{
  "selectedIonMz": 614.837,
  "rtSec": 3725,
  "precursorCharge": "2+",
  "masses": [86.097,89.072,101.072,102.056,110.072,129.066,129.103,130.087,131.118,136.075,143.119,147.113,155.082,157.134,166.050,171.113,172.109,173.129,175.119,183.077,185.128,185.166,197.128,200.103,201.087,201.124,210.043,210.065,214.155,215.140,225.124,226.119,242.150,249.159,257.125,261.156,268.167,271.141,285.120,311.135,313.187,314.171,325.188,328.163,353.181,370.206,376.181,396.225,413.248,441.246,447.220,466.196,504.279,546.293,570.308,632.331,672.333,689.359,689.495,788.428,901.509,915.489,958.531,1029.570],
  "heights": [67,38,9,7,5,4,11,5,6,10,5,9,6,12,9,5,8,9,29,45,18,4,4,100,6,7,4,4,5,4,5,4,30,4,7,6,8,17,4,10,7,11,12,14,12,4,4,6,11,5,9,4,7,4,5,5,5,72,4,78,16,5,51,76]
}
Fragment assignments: 86.097 -> immonium L/I, 101.072 -> immonium Q, 102.056 -> immonium E, 129.066 -> internal AG, 143.119 -> internal GI-28, 171.113 -> internal GI, 172.109 -> a2, 173.129 -> internal SL-28, 175.119 -> y1, 183.077 -> b2-17, 200.103 -> b2, 201.124 -> internal SL, 242.150 -> internal AGI, 257.125 -> internal QAG, 271.141 -> b3, 311.135 -> b4-17, 328.163 -> b4, 370.206 -> internal QAGI, 413.248 -> a5, 441.246 -> b5, 504.279 -> y4, 570.308 -> y11-18^2, 632.331 -> y5, 672.333 -> y6-17, 689.359 -> y6, 788.428 -> y7, 901.509 -> y8, 958.531 -> y9, 1029.570 -> y10
Match: AQAGIVGQSLER (confident)
Modifications: none
Theoretical neutral mass: 1227.6571 Da
Share of listed intensity explained: 72%
Bond coverage: 8 of 11
Protein match: Alkyldihydroxyacetonephosphate synthase (ads-1, O45218)
Residues: 207-218
Protein's organism: Caenorhabditis elegans
Precursor neutral mass: 1227.659 Da

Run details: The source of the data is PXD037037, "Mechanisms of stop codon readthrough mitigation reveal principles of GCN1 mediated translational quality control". Species in the dataset: Caenorhabditis elegans and Homo sapiens. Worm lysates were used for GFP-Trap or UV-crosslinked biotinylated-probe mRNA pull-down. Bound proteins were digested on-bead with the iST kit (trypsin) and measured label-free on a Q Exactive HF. Digestion of the proteins employed trypsin. MS instrument: Q Exactive HF | fragmentation: HCD.